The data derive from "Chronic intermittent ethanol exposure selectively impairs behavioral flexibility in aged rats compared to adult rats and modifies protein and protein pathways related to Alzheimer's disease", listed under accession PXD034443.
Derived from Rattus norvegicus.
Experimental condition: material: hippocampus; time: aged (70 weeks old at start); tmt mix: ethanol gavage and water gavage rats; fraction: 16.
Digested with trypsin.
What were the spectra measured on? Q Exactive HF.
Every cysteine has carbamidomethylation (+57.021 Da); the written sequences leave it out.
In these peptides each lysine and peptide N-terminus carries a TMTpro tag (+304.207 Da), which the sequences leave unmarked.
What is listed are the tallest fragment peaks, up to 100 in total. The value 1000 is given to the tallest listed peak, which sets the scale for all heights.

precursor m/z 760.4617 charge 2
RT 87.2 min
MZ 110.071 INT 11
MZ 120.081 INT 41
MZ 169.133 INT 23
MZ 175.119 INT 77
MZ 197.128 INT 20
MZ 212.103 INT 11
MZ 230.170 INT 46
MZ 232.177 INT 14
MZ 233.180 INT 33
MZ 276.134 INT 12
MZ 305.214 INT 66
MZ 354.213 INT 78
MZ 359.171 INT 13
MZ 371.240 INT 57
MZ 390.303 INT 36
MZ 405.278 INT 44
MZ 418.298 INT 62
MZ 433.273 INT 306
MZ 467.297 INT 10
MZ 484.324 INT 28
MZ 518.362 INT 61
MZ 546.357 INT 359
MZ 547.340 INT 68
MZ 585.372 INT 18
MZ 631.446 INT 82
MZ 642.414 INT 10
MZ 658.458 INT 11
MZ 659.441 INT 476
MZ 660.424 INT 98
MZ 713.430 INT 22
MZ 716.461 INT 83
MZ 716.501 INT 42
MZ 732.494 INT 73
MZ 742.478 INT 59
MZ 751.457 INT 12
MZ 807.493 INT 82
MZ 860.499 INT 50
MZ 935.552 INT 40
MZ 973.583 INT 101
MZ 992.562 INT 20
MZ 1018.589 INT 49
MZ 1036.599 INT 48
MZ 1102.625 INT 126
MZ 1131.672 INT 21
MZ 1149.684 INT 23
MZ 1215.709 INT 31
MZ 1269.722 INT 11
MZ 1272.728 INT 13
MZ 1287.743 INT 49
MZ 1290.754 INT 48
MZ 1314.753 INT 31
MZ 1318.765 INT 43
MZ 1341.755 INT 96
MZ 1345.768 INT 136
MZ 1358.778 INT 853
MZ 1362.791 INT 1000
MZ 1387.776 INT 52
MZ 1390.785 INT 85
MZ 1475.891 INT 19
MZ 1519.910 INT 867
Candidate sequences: {"IEIFQTLPVR": "very strong"}
Monoisotopic mass: 1518.9095 Da
Explained intensity: 33%
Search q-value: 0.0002
Neutral mass: 1518.909 Da
Fragment annotation: 120.081 (F immonium); 175.119 (y1); 305.214 (cleaved tag); 354.213 (y3-NH3); 371.240 (y3); 390.303 (a1); 418.298 (b1); 467.297 (y4-NH3); 484.324 (y4); 547.340 (b2); 585.372 (y5); 642.414 (b3-H2O); 660.424 (b3); 713.430 (y6); 751.457 (precursor-H2O²⁺); 807.493 (b4); 860.499 (y7); 935.552 (b5); 973.583 (y8); 1018.589 (b6-H2O); 1036.599 (b6); 1102.625 (y9); 1131.672 (b7-H2O); 1149.684 (b7); 1519.910 (precursor)